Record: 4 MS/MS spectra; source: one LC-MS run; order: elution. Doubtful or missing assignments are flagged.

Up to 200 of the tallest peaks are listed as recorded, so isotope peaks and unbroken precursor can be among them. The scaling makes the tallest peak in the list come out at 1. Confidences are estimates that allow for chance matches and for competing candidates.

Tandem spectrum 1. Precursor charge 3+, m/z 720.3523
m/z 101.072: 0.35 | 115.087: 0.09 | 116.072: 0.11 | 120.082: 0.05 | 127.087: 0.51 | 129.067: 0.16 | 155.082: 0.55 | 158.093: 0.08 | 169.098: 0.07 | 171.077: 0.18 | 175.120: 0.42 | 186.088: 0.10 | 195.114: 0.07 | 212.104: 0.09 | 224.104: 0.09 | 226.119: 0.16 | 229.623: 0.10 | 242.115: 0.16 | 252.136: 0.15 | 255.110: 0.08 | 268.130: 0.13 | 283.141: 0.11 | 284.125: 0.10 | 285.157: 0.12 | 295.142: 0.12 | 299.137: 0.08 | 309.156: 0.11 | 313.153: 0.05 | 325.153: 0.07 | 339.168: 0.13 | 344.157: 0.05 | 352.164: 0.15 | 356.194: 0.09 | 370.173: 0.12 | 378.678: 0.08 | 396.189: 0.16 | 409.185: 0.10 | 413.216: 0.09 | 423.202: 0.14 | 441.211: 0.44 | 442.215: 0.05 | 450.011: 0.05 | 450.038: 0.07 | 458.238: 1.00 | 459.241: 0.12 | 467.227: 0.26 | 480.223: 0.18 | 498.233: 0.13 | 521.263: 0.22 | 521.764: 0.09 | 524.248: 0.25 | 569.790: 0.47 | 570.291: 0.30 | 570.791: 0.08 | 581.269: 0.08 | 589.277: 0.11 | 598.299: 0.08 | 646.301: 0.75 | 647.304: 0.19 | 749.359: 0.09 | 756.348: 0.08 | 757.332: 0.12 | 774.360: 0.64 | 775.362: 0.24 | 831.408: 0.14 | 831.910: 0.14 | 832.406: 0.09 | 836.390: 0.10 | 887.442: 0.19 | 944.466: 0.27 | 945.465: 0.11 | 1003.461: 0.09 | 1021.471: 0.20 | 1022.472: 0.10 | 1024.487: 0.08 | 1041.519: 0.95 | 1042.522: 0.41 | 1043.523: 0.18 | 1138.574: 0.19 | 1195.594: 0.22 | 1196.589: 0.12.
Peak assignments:
m/z 175.12: y1 +R
m/z 458.24: y4 +PGE
m/z 229.62: y4^2
m/z 589.28: y5 +M
m/z 295.14: y5^2
m/z 646.30: y6 +G
m/z 774.36: y7 +Q
m/z 887.44: y8 +L
m/z 944.47: y9 +G
m/z 1041.52: y10 +P
m/z 521.26: y10^2
m/z 1138.57: y11 +P
m/z 569.79: y11^2
m/z 1195.59: y12 +G
m/z 598.30: y12^2
m/z 831.41: y17^2
m/z 129.07: b2 +GA
m/z 370.17: b5 +SGP
m/z 441.21: b6 +A
m/z 498.23: b7 +G
m/z 836.39: b11
m/z 1021.47: b13 +QG
m/z 158.09: y1-NH3
m/z 344.16: y3-NH3
m/z 756.35: y7-H2O
m/z 757.33: y7-NH3
m/z 378.68: y7-H2O^2
m/z 1024.49: y10-NH3
m/z 255.11: b4-H2O
m/z 352.16: b5-H2O
m/z 423.20: b6-H2O
m/z 480.22: b7-H2O
m/z 1003.46: b13-H2O
m/z 101.07: a2
m/z 413.22: a6
m/z 127.09: internal GP-CO
m/z 155.08: internal GP
m/z 169.10: internal PA
m/z 171.08: internal P[+15.9949]G
m/z 186.09: internal QG
m/z 195.11: internal PP
m/z 224.10: internal SGP-H2O
m/z 226.12: internal GPA
m/z 242.12: internal SGP
m/z 252.14: internal GPP
m/z 268.13: internal GPP[+15.9949]
m/z 283.14: internal QGP
m/z 284.13: internal PGE
m/z 309.16: internal GPPG
m/z 313.15: internal ASGP
m/z 325.15: internal GPP[+15.9949]G
m/z 339.17: internal AGPP[+15.9949]
m/z 356.19: internal GLQG
m/z 467.23: internal PP[+15.9949]GAQ
m/z 524.25: internal PP[+15.9949]GAQG
m/z 442.22: b6 isotope
m/z 459.24: y4 isotope
m/z 521.76: y10^2 isotope
m/z 570.29: y11^2 isotope
m/z 570.79: y11^2 2nd isotope
m/z 647.30: y6 isotope
m/z 775.36: y7 isotope
m/z 831.91: y17^2 isotope
m/z 832.41: y17^2 2nd isotope
m/z 945.47: y9 isotope
m/z 1022.47: b13 isotope
m/z 1042.52: y10 isotope
m/z 1043.52: y10 2nd isotope
m/z 1196.59: y12 isotope
Best match: GASGPAGPP[+15.9949]GAQGPPGLQGMPGER (confidence 0.70)

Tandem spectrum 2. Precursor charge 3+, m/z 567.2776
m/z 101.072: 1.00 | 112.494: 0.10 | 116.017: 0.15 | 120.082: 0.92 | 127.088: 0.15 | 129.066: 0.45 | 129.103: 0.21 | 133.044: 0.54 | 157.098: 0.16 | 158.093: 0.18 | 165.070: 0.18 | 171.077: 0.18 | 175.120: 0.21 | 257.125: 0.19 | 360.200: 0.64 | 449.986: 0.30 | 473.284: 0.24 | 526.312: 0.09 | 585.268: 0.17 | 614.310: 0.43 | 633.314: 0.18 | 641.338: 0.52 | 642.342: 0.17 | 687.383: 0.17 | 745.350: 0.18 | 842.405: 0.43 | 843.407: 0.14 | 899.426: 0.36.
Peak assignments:
m/z 175.12: y1 +R
m/z 614.31: y6
m/z 745.35: y7 +M
m/z 842.41: y8 +P
m/z 899.43: y9 +G
m/z 129.07: b2 +GA
m/z 257.13: b3 +Q
m/z 158.09: y1-NH3
m/z 101.07: a2
m/z 129.10: internal GV-CO
m/z 157.10: internal GV
m/z 843.41: y8 isotope
Best match: GAQLGVM[+15.9949]QGPMGPMGPR (confidence 0.90)
PTMs: oxidation on M7
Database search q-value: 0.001

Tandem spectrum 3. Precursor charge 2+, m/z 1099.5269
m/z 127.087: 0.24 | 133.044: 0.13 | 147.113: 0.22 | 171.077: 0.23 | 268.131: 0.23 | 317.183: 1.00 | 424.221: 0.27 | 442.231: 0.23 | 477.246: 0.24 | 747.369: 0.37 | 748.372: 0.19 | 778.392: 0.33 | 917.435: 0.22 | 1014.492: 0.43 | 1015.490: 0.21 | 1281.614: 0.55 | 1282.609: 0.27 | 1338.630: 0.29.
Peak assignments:
m/z 147.11: y1 +K
m/z 317.18: y3 +P[+15.9949]G
m/z 747.37: y7
m/z 1338.63: y14
m/z 442.23: b5
m/z 917.44: b10
m/z 1014.49: b11 +P
m/z 1281.61: b14 +P[+15.9949]GP
m/z 424.22: b5-H2O
m/z 171.08: internal P[+15.9949]G
m/z 268.13: internal GPP[+15.9949]
m/z 748.37: y7 isotope
m/z 1015.49: b11 isotope
m/z 1282.61: b14 isotope
Best match: EALGAVGMMGPP[+15.9949]GPP[+15.9949]GPP[+15.9949]GYP[+15.9949]GK (confidence 0.35)

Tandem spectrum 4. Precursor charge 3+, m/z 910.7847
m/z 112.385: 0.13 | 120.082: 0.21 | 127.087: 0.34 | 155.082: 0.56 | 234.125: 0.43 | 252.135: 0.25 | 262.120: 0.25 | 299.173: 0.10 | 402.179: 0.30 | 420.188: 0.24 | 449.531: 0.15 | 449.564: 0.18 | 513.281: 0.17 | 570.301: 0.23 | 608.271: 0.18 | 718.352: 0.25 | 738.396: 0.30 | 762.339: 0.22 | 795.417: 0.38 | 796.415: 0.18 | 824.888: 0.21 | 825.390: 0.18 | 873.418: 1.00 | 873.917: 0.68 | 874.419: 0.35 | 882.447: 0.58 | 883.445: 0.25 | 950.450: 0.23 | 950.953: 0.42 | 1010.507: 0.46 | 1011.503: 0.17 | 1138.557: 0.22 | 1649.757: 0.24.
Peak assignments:
m/z 513.28: y5
m/z 570.30: y6 +G
m/z 738.40: y8 +PA
m/z 795.42: y9 +G
m/z 882.45: y10 +S
m/z 1010.51: y12 +GA
m/z 1138.56: y13 +Q
m/z 824.89: y19^2
m/z 873.42: y20^2 +P
m/z 950.45: y22^2 +PG
m/z 262.12: b2 +[+57.0215]-GF
m/z 420.19: b4 +TG
m/z 718.35: b7 +LQG
m/z 402.18: b4-H2O
m/z 234.13: a2
m/z 127.09: internal PG-CO
m/z 155.08: internal PG
m/z 252.14: internal PGP
m/z 299.17: internal GLQ
m/z 120.08: imm(F)
m/z 796.42: y9 isotope
m/z 825.39: y19^2 isotope
m/z 873.92: y20^2 isotope
m/z 874.42: y20^2 2nd isotope
m/z 883.45: y10 isotope
m/z 950.95: y22^2 isotope
m/z 1011.50: y12 isotope
Best match: [+57.0215]-GFTGLQGLPGPPGPSGDQGASGPAGPSGPR (confidence 0.35)

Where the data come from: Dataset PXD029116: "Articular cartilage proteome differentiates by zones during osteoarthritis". Organism: Homo sapiens. Digestion: trypsin. Acquisition was done on Q Exactive.